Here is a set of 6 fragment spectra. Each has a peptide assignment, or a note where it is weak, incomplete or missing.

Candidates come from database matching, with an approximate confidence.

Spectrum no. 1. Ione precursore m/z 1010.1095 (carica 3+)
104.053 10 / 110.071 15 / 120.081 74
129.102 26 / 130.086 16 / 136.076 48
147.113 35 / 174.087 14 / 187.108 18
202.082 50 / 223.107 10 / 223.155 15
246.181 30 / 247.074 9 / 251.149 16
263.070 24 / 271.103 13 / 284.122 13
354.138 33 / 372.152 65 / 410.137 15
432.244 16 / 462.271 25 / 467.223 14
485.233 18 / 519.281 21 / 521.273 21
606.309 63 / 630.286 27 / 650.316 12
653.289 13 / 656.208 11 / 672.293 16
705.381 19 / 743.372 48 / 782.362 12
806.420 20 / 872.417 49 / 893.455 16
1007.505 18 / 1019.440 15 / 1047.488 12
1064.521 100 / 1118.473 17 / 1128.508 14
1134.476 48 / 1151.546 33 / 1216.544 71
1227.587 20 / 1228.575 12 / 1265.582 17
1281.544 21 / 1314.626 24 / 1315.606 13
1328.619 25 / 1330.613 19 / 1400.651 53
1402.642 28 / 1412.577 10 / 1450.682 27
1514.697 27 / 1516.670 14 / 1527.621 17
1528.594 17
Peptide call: HIDTYLEM(+15.99)DFMDVSSYGNSTVSSGEVK with an M+1 precursor (35%)
Ions assigned: [(147.113, "y1+"), (246.181, "y2+"), (432.244, "y4+"), (519.281, "y5+"), (606.309, "y6+"), (705.381, "y7+"), (806.420, "y8+"), (893.455, "y9+"), (1007.505, "y10+"), (1064.521, "y11+"), (1227.587, "y12+"), (1314.626, "y13+"), (251.149, "b2+"), (467.223, "b4+"), (630.286, "b5+"), (743.372, "b6+"), (872.417, "b7+"), (1019.440, "b8+"), (1134.476, "b9+"), (1281.544, "b10+"), (1412.577, "b11+"), (1527.621, "b12+"), (129.102, "y1-H2O+"), (130.086, "y1-NH3+"), (1047.488, "y11-NH3+"), (223.155, "a2+"), (174.087, "int. NS-CO"), (187.108, "int. VS"), (202.082, "int. NS"), (247.074, "int. MD"), (263.070, "int. M(+15.99)D"), (410.137, "int. M(+15.99)DF"), (104.053, "immonium M"), (110.071, "immonium H"), (120.081, "immonium F"), (136.076, "immonium Y")]

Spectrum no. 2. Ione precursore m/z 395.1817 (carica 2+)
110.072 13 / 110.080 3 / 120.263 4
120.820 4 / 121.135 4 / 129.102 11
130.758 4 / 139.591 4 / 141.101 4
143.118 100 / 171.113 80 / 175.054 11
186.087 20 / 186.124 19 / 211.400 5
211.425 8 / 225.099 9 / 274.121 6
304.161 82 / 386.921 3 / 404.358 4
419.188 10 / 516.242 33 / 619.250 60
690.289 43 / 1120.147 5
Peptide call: VACPDER (85%)
Protein's organism: Bacillus subtilis
Ions assigned: [(304.161, "y2+"), (419.188, "y3+"), (516.242, "y4+"), (619.250, "y5+"), (690.289, "y6+"), (171.113, "b2+"), (274.121, "b3+"), (143.118, "a2+"), (175.054, "int. AC")]

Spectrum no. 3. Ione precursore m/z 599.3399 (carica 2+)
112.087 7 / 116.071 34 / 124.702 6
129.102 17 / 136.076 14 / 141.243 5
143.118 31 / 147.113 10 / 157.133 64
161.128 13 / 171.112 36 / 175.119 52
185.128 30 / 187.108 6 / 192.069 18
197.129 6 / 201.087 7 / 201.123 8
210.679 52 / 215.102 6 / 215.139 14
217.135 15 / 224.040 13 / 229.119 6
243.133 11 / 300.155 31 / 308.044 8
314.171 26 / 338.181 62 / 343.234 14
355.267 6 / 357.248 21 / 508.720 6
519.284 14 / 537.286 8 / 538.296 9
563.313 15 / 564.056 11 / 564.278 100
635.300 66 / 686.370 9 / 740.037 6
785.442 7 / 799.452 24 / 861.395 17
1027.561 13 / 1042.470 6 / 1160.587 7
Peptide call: VAEVIE(+14.02)AEPVK (45%); else VAEVIEAE(+14.02)PVK (45%)
Protein's organism: Bacillus subtilis
Ions assigned, assuming the first: [(147.113, "y1+"), (343.234, "y3+"), (686.370, "y6+"), (799.452, "y7+"), (1027.561, "y9+"), (171.112, "b2+"), (300.155, "b3+"), (129.102, "y1-H2O+"), (143.118, "a2+")]

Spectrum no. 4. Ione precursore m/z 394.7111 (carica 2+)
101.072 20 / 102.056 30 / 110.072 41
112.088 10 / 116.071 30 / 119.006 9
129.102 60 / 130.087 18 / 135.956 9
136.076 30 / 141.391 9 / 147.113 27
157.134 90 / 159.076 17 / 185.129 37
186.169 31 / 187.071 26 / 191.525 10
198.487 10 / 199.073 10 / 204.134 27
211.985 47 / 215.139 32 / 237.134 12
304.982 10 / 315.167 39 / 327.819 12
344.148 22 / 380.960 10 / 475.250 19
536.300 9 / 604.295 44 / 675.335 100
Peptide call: IAEE(+14.02)QGK (85%)
Mods: methylation on E4; Bond coverage: 5 of 6; Protein's organism: Bacillus subtilis
Ions assigned: [(147.113, "y1+"), (204.134, "y2+"), (475.250, "y4+"), (604.295, "y5+"), (675.335, "y6+"), (185.129, "b2+"), (129.102, "y1-H2O+"), (130.087, "y1-NH3+"), (315.167, "y3-NH3+"), (157.134, "a2+"), (344.148, "int. AEE(+14.02)"), (101.072, "immonium Q"), (102.056, "immonium E")]

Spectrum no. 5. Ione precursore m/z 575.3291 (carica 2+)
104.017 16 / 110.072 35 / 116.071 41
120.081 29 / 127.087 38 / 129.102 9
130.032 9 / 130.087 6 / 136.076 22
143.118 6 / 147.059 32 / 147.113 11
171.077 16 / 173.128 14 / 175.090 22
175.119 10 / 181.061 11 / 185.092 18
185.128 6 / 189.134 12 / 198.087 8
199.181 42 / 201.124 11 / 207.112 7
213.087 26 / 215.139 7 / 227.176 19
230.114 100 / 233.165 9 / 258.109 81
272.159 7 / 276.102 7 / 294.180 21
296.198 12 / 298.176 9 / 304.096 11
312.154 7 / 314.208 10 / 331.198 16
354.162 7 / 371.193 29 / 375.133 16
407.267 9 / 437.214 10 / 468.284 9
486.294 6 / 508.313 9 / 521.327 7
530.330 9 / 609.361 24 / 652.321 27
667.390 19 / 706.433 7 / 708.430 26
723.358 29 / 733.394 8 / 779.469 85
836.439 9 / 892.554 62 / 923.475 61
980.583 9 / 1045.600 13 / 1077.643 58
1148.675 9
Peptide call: NE(+14.02)LAVTTLFK (90%)
Mods: methylation on E2; Bond coverage: 8 of 9; Protein's organism: Bacillus subtilis
Ions assigned: [(147.113, "y1+"), (294.180, "y2+"), (407.267, "y3+"), (508.313, "y4+"), (609.361, "y5+"), (708.430, "y6+"), (779.469, "y7+"), (892.554, "y8+"), (258.109, "b2+"), (371.193, "b3+"), (129.102, "y1-H2O+"), (130.087, "y1-NH3+"), (354.162, "b3-NH3+"), (230.114, "a2+"), (272.159, "int. AVT"), (120.081, "immonium F")]

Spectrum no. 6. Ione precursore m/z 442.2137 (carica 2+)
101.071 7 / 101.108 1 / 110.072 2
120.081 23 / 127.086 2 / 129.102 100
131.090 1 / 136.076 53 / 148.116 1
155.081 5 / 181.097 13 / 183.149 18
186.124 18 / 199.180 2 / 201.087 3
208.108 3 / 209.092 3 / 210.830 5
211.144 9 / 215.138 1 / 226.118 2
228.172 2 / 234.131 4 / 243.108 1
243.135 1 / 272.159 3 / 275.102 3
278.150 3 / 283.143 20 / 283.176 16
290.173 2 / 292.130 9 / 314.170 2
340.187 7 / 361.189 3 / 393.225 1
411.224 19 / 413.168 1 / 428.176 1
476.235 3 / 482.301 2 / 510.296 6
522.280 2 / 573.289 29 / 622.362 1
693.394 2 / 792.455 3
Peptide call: FYPGEE(+14.02)K (50%)
Ions assigned: [(290.173, "y2+"), (476.235, "y4+"), (573.289, "y5+"), (129.102, "y1-H2O+"), (272.159, "y2-H2O+"), (283.143, "a2+"), (101.108, "immonium K"), (120.081, "immonium F"), (136.076, "immonium Y")]

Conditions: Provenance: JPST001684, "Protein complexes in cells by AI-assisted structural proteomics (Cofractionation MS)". The sample material stems from Bacillus subtilis subsp. subtilis str. 168. The protease used was trypsin. Tandem mass spectra were obtained on Q Exactive.